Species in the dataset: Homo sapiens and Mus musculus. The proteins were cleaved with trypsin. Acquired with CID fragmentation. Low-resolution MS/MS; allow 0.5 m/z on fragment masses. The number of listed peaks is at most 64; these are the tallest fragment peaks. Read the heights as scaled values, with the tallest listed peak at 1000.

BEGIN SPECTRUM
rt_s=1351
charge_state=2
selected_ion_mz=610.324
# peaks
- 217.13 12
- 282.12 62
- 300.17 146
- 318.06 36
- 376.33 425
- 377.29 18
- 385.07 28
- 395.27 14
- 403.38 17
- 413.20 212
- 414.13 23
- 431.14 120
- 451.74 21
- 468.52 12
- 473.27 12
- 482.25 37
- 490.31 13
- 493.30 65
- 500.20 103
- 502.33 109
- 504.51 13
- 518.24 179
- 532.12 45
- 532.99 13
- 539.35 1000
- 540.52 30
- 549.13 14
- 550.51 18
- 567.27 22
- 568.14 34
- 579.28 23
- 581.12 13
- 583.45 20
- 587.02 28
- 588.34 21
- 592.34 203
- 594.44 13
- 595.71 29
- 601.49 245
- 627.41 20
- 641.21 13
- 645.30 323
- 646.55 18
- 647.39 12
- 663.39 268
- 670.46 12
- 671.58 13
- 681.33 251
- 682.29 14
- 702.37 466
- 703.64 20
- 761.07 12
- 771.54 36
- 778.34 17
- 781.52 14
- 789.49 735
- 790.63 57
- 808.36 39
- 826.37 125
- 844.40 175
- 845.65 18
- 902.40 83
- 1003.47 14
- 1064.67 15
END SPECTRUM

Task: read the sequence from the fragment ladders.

Since the precursor at m/z 610.324 has charge 2+, its neutral mass is 1218.633 Da.

Stepping through the y ions from the C-terminus, beginning from water plus a proton (19.018):
y1 376.33: +357.31 = K(+229.16)
y2 539.35: +163.02 = Y
y3 702.37: +163.02 = Y
y4 789.49: +87.12 = S
y5 902.40: +112.91 = L/I
Between the last y ion and the whole peptide (MH+): 317.24 = a gap that fits M + W (order open)

We read the b series from the N-terminus, starting from a proton (1.007):
b 318.06: +317.05 = a gap that fits M + W (order open)
b 431.14: +113.08 = L/I
b 518.24: +87.10 = S
b 681.33: +163.09 = Y
b 844.40: +163.07 = Y
Remainder from the last b ion to MH+ minus water: 357.23 = K(+229.16)

These singly charged ions give only part of the sequence: <gap 317.05>LSYYK(tmt). Each L may be isoleucine.

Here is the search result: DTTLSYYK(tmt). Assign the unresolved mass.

DTT weighs 317.122, for the gap of 317.05.
The whole peptide comes to 1218.634 Da, against 1218.633 measured.

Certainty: 0.99
Annotation: b(3)-18 (300.17); b(3) (318.06); y(1) (376.33); y(1) iso1 (377.29); b(4)-18 (413.20); b(4)-18 iso1 (414.13); b(4) (431.14); y(5)^2 (451.74); y(6)-18^2 (493.30); b(5)-18 (500.20); y(6)^2 (502.33); b(5) (518.24); y(2) (539.35); y(2) iso1 (540.52); precursor-18^2 (601.49); b(6)-18 (663.39); b(6) (681.33); b(6) iso1 (682.29); y(3) (702.37); y(4)-18 (771.54); y(4) (789.49); y(4) iso1 (790.63); b(7)-18 (826.37); b(7) (844.40); y(5) (902.40)